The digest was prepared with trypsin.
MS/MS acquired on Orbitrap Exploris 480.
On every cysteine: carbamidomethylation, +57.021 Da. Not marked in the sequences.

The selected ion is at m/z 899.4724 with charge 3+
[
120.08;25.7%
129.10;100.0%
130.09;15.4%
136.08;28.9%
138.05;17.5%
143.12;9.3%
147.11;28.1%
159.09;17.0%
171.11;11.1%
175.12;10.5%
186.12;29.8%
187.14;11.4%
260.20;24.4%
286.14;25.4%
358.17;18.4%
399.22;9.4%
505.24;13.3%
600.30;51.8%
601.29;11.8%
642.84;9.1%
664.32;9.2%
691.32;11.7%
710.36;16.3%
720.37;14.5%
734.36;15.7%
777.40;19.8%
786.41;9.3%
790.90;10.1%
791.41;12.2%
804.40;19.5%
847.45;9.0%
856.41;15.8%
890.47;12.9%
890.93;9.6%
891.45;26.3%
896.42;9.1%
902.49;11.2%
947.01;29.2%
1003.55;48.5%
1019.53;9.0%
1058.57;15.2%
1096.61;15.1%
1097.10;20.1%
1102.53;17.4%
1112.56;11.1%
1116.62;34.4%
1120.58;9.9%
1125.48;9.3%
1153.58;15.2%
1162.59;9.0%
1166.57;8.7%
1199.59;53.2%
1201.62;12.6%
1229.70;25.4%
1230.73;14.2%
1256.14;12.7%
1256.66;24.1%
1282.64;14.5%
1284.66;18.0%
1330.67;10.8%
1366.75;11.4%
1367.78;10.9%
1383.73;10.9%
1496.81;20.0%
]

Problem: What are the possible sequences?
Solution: GKGDFWLGNQNLHLLTNQGETILK - 0.99

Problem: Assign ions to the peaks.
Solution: immonium F (120.08) | y1-H2O+ (129.10) | y1-NH3+ (130.09) | y1+ (147.11) | immonium W (159.09) | b2+ (186.12) | y3++ (187.14) | y2+ (260.20) | b4+ (358.17) | b5+ (505.24) | b6+ (691.32) | b13++ (734.36) | b14++ (790.90) | b14++ isotope (791.41) | b7+ (804.40) | b15++ (847.45) | y8+ (902.49) | y17++ (947.01) | y9+ (1003.55) | y10+ (1116.62) | b21-H2O++ (1153.58) | b21++ (1162.59) | y11+ (1229.70) | y22++ (1256.14) | b12+ (1330.67) | y12+ (1366.75)

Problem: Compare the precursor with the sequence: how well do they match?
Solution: Compared with the calculated m/z (899.4767), the error amounts to -4.8 ppm.

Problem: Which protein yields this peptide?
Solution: Fibrinogen C-terminal domain-containing protein (fga, A0A8C4DM08), residues 535 to 558.

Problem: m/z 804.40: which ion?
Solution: m/z 804.40, ion b7+, the first 7 residues (GKGDFWL), charge 1+.

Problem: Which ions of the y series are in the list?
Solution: y1, y2, y3, y8, y9, y10, y11, y12, y17 and y22.